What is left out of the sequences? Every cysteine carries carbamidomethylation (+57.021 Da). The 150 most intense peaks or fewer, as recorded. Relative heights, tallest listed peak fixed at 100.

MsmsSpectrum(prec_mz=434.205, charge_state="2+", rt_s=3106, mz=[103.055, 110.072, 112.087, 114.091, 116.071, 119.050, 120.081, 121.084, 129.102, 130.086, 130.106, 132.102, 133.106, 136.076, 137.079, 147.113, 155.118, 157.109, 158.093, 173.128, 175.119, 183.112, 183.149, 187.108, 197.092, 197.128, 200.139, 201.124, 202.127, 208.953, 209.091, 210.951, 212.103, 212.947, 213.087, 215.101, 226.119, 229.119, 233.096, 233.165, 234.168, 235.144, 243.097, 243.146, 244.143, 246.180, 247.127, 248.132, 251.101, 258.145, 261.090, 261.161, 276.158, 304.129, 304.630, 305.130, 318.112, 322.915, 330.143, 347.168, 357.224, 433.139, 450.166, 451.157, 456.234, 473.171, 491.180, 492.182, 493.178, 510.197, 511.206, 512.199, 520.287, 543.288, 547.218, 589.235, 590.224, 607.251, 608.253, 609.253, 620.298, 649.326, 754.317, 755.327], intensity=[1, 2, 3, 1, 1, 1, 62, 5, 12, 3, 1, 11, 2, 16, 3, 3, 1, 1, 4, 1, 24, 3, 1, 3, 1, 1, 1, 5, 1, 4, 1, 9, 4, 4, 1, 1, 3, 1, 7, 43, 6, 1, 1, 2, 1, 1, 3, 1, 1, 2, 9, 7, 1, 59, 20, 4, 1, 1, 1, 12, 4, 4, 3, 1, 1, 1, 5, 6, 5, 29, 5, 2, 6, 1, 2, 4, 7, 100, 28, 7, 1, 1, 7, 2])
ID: IFPM(diox)GDR
Confidence: 0.90
Modifications: dioxidation on M4
Formula: C37H58N10O12S
Intensity explained: 75%
Cleavages seen: 5 of 6
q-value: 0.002
Source protein: Proteasome subunit beta type-3 (PSMB3, P49720)
Protein positions: 42-48
Residues whose order the peaks leave open: G5-D6
Peak annotations: immonium R-17 at 112.087, immonium F at 120.081, immonium F isotope at 121.084, y1-18 at 157.109, y1-17 at 158.093, y1 at 175.119, internal PM(diox)-28 at 233.096, a2 at 233.165, a2 isotope at 234.168, internal PM(diox) at 261.090, b2 at 261.161, y5(2+) at 304.129, y5(2+) isotope at 304.630, y5(2+) 2nd isotope at 305.130, internal PM(diox)G at 318.112, y3-17 at 330.143, y3 at 347.168, internal PM(diox)GD at 433.139, y4-18 at 492.182, y4 at 510.197, y5-18 at 589.235, y5-17 at 590.224, y5 at 607.251, y5 isotope at 608.253, y5 2nd isotope at 609.253, y6 at 754.317, y6 isotope at 755.327

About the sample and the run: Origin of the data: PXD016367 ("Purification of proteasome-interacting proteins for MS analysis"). The sample derives from Homo sapiens. The peptides result from digestion with trypsin. Note that the data were acquired on Q Exactive with HCD fragmentation.